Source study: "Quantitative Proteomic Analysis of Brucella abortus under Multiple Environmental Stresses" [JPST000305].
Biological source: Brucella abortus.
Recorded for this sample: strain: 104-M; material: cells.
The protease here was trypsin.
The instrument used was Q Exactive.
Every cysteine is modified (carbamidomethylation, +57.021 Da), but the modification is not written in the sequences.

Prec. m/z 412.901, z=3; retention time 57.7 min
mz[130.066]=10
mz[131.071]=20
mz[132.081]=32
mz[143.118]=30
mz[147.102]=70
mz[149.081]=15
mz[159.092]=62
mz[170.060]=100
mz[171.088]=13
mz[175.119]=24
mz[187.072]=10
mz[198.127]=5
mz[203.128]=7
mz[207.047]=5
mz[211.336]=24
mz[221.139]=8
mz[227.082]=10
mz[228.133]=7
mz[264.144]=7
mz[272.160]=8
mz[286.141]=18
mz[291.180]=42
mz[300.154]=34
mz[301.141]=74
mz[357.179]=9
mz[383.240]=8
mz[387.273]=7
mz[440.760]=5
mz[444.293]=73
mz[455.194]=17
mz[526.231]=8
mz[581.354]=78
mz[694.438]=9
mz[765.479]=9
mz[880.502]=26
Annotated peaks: y1 (175.119), y3 (387.273), y4 (444.293), y5 (581.354), y5++ (291.180), y6 (694.438), y7 (765.479), y7++ (383.240), y8 (880.502), y8++ (440.760), internal GID (286.141), internal IDA (300.154), internal GIDA (357.179), immonium W (159.092)
Peptide: WGIDAIHGLVR (99%)
Modifications: none
Formula: C57H89N17O14
Theoretical neutral mass: 1235.6775 Da
Cleavages seen: 7 of 10
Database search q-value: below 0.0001
Species: Brucella abortus